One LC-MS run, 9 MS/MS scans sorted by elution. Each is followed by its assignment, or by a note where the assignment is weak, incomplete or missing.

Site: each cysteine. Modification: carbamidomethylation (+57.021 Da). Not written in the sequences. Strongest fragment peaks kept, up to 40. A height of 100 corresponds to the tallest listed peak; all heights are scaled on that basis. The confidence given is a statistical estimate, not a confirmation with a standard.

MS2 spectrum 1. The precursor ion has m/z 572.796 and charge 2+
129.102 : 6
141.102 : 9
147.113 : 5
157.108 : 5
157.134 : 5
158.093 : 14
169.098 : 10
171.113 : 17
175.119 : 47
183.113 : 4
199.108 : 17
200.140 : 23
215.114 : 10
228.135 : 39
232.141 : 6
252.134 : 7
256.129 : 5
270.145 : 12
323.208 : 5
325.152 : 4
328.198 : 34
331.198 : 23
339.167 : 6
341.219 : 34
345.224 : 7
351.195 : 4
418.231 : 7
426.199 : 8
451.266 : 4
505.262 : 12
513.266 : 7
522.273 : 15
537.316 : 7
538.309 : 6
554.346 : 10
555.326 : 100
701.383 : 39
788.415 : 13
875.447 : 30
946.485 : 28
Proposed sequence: TPASSPVSSPSK (confidence 99%)
Calculated monoisotopic mass: 1143.5772 Da
Protein match: Fizzy-related protein homolog (FZR1, Q9UM11)
What each peak is: 147.113 [y1 +K] | 331.198 [y3 +PS] | 418.231 [y4 +S] | 505.262 [y5 +S] | 701.383 [y7 +PV] | 351.195 [y7 2+] | 788.415 [y8 +S] | 875.447 [y9 +S] | 946.485 [y10 +A] | 522.273 [y11 2+ +P] | 199.108 [b2 +TP] | 270.145 [b3 +A] | 129.102 [y1-H2O] | 513.266 [y11-H2O 2+] | 252.134 [b3-H2O] | 339.167 [b4-H2O] | 426.199 [b5-H2O] | 171.113 [a2] | 256.129 [internal PAS]

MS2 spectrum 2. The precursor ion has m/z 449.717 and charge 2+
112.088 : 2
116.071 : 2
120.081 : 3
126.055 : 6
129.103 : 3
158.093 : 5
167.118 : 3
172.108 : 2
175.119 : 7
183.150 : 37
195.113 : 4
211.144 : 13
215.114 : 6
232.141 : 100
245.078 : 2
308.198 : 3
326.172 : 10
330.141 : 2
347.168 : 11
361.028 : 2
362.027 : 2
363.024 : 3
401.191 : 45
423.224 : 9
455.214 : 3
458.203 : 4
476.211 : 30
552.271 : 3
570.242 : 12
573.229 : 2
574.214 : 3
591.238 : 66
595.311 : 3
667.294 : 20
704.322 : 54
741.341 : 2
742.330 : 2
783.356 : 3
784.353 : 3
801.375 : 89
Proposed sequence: PPLDEDGR (confidence 99%)
Calculated monoisotopic mass: 897.4192 Da
Protein match: Cyclin-dependent kinase 2 (CDK2, P24941)
What each peak is: 175.119 [y1 +R] | 232.141 [y2 +G] | 347.168 [y3 +D] | 476.211 [y4 +E] | 591.238 [y5 +D] | 704.322 [y6 +L] | 801.375 [y7 +P] | 401.191 [y7 2+] | 195.113 [b2 +PP] | 308.198 [b3 +L] | 423.224 [b4 +D] | 552.271 [b5 +E] | 667.294 [b6 +D] | 158.093 [y1-NH3] | 215.114 [y2-NH3] | 330.141 [y3-NH3] | 458.203 [y4-H2O] | 573.229 [y5-H2O] | 574.214 [y5-NH3] | 784.353 [y7-NH3] | 167.118 [a2] | 183.150 [internal PL-CO] | 211.144 [internal PL] | 245.078 [internal DE] | 326.172 [internal PLD] | 455.214 [internal PLDE] | 570.242 [internal PLDED] | 112.088 [imm. R-NH3]

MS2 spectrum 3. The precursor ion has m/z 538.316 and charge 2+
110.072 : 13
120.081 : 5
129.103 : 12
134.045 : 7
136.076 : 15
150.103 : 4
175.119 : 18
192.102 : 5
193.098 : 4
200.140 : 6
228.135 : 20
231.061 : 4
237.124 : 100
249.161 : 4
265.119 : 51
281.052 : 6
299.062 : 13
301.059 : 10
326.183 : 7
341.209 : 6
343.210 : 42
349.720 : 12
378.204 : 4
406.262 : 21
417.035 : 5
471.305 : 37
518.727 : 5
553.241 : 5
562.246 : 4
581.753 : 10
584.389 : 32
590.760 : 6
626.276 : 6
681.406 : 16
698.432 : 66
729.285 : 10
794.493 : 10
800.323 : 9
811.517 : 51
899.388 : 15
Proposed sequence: TYINLKPAR (confidence 99%)
Calculated monoisotopic mass: 1074.6186 Da
Protein match: CUE domain-containing protein 2 (CUEDC2, Q9H467)
What each peak is: 175.119 [y1 +R] | 343.210 [y3 +PA] | 471.305 [y4 +K] | 584.389 [y5 +L] | 698.432 [y6 +N] | 349.720 [y6 2+] | 811.517 [y7 +I] | 406.262 [y7 2+] | 265.119 [b2 +TY] | 378.204 [b3 +I] | 326.183 [y3-NH3] | 681.406 [y6-NH3] | 341.209 [y6-NH3 2+] | 794.493 [y7-NH3] | 237.124 [a2] | 200.140 [internal IN-CO] | 228.135 [internal IN] | 136.076 [imm. Y]

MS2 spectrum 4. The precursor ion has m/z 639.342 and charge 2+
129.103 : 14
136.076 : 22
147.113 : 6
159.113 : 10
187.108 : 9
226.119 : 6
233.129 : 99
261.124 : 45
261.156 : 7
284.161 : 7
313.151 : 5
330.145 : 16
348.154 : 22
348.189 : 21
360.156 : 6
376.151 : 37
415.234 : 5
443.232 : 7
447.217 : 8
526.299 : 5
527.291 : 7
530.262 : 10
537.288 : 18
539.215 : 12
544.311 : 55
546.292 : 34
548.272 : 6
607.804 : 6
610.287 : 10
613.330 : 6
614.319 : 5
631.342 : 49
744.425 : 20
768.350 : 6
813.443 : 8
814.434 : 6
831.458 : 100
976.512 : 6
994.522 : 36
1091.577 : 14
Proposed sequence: VSPYSLSPVSNK (confidence 99%)
Calculated monoisotopic mass: 1276.6663 Da
Protein match: Fizzy-related protein homolog (FZR1, Q9UM11)
What each peak is: 147.113 [y1 +K] | 261.156 [y2 +N] | 348.189 [y3 +S] | 544.311 [y5 +PV] | 631.342 [y6 +S] | 744.425 [y7 +L] | 831.458 [y8 +S] | 994.522 [y9 +Y] | 1091.577 [y10 +P] | 546.292 [y10 2+] | 187.108 [b2 +VS] | 284.161 [b3 +P] | 129.103 [y1-H2O] | 526.299 [y5-H2O] | 613.330 [y6-H2O] | 614.319 [y6-NH3] | 813.443 [y8-H2O] | 814.434 [y8-NH3] | 976.512 [y9-H2O] | 537.288 [y10-H2O 2+] | 159.113 [a2] | 233.129 [internal PY-CO] | 261.124 [internal PY] | 330.145 [internal SPY-H2O] | 348.154 [internal SPY] | 548.272 [internal PYSLS] | 136.076 [imm. Y]

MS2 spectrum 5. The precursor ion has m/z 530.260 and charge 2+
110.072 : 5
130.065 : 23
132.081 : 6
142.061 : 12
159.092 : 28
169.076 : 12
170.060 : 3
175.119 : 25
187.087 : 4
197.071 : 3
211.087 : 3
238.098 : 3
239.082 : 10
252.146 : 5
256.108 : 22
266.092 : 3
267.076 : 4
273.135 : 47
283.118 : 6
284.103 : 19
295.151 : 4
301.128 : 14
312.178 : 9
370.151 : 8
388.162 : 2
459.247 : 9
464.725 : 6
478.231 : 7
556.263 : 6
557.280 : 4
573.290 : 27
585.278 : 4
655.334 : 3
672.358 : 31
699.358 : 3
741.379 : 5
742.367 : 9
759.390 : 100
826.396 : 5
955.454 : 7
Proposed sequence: NWSVNFHR (confidence 99%)
Calculated monoisotopic mass: 1058.5046 Da
Protein match: Fizzy-related protein homolog (FZR1, Q9UM11)
What each peak is: 175.119 [y1 +R] | 312.178 [y2 +H] | 459.247 [y3 +F] | 573.290 [y4 +N] | 672.358 [y5 +V] | 759.390 [y6 +S] | 301.128 [b2 +NW] | 388.162 [b3 +S] | 295.151 [y2-NH3] | 556.263 [y4-NH3] | 655.334 [y5-NH3] | 741.379 [y6-H2O] | 742.367 [y6-NH3] | 464.725 [y7-NH3 2+] | 283.118 [b2-H2O] | 284.103 [b2-NH3] | 370.151 [b3-H2O] | 273.135 [a2] | 110.072 [imm. H] | 159.092 [imm. W]

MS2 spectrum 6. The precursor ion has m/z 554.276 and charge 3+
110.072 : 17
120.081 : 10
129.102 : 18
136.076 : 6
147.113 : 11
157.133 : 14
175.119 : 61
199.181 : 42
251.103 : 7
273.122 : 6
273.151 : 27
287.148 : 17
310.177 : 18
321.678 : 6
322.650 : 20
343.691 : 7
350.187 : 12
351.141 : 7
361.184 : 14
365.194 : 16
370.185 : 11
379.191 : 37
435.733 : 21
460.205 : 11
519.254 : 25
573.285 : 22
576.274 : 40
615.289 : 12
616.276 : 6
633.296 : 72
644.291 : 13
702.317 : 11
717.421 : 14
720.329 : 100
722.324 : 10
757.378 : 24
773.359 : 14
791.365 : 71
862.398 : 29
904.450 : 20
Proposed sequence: SPHQHGLLASGGGTADR (confidence 99%)
Calculated monoisotopic mass: 1659.8077 Da
Protein match: Fizzy-related protein homolog (FZR1, Q9UM11)
What each peak is: 175.119 [y1 +R] | 361.184 [y3 +AD] | 519.254 [y5 +GT] | 576.274 [y6 +G] | 633.296 [y7 +G] | 720.329 [y8 +S] | 791.365 [y9 +A] | 904.450 [y10 +L] | 644.291 [b6] | 322.650 [b6 2+] | 757.378 [b7 +L] | 379.191 [b7 2+] | 435.733 [b8 2+ +L] | 273.122 [y2-NH3] | 615.289 [y7-H2O] | 702.317 [y8-H2O] | 773.359 [y9-H2O] | 370.185 [b7-H2O 2+] | 460.205 [internal HQHG] | 110.072 [imm. H]

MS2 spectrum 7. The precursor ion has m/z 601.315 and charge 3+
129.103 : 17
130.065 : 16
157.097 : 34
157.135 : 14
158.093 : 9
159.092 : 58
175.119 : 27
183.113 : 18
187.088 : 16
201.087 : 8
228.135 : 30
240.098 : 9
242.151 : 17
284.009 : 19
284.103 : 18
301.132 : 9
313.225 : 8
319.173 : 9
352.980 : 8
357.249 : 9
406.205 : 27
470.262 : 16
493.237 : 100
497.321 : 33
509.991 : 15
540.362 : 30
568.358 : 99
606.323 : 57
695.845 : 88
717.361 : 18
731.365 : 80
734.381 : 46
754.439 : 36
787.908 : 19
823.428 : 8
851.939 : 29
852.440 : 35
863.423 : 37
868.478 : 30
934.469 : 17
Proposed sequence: RVGALAWNAEQLSSGSR (confidence 99%)
Calculated monoisotopic mass: 1800.9231 Da
Protein match: Fizzy-related protein homolog (FZR1, Q9UM11)
What each peak is: 175.119 [y1 +R] | 319.173 [y3 +GS] | 406.205 [y4 +S] | 493.237 [y5 +S] | 606.323 [y6 +L] | 734.381 [y7 +Q] | 863.423 [y8 +E] | 934.469 [y9 +A] | 497.321 [b5] | 568.358 [b6 +A] | 754.439 [b7 +W] | 868.478 [b8 +N] | 470.262 [b9 2+ +A] | 158.093 [y1-NH3] | 717.361 [y7-NH3] | 540.362 [a6] | 129.103 [internal VG-CO] | 157.097 [internal VG] | 201.087 [internal AE] | 228.135 [internal VGA] | 242.151 [internal QL] | 301.132 [internal WN] | 159.092 [imm. W]

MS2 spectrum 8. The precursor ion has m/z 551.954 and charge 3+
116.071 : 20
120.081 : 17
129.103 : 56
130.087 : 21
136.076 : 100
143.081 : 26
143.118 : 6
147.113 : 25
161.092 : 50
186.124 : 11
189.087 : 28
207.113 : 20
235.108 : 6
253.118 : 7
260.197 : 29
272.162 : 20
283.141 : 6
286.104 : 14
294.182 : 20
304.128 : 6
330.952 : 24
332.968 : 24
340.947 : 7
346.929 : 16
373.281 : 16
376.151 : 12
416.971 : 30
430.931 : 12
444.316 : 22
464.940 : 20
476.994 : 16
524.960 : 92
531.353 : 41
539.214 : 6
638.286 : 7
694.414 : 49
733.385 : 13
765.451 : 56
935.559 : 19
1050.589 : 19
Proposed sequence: TSDNGKDGLAYSALLK as its M+1 isotope (confidence 50%); TSDN[+0.9840]GKDGLAYSALLK (confidence 40%)
A deamidated peptide is hard to tell from a heavier isotope of the unmodified one.
Protein match: Fizzy-related protein homolog (FZR1, Q9UM11)
What each peak is (top candidate): 147.113 [y1 +K] | 260.197 [y2 +L] | 373.281 [y3 +L] | 444.316 [y4 +A] | 531.353 [y5 +S] | 694.414 [y6 +Y] | 765.451 [y7 +A] | 935.559 [y9 +GL] | 1050.589 [y10 +D] | 189.087 [b2 +TS] | 129.103 [y1-H2O] | 130.087 [y1-NH3] | 286.104 [b3-H2O] | 161.092 [a2] | 186.124 [internal GK] | 207.113 [internal AY-CO] | 235.108 [internal AY] | 272.162 [internal SAL] | 136.076 [imm. Y]

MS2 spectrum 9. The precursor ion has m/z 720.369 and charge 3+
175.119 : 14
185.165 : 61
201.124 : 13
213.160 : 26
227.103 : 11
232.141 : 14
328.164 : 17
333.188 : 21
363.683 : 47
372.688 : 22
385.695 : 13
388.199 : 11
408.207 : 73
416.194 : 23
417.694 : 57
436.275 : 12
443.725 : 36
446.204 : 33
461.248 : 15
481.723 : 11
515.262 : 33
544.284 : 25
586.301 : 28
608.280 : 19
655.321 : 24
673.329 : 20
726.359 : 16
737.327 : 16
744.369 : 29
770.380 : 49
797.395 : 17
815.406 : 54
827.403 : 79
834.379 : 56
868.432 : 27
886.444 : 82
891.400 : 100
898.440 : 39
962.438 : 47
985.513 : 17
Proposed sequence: VLPGGGFVASAAAVAGPEM[+15.9949]QTGR (confidence 99%)
Calculated monoisotopic mass: 2158.0841 Da
Protein match: EGF-containing fibulin-like extracellular matrix protein 1 (EFEMP1, Q12805)
What each peak is: 175.119 [y1 +R] | 232.141 [y2 +G] | 333.188 [y3 +T] | 461.248 [y4 +Q] | 608.280 [y5 +M[+15.9949]] | 737.327 [y6 +E] | 834.379 [y7 +P] | 417.694 [y7 2+] | 891.400 [y8 +G] | 446.204 [y8 2+] | 962.438 [y9 +A] | 481.723 [y9 2+] | 868.432 [y18 2+] | 213.160 [b2 +VL] | 544.284 [y5-CH4SO] | 673.329 [y6-CH4SO] | 770.380 [y7-CH4SO] | 385.695 [y7-CH4SO 2+] | 827.403 [y8-CH4SO] | 898.440 [y9-CH4SO] | 185.165 [a2] | 416.194 [internal PGGGF] | 515.262 [internal PGGGFV]

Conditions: The sample was sourced from Homo sapiens. Fragmented by HCD.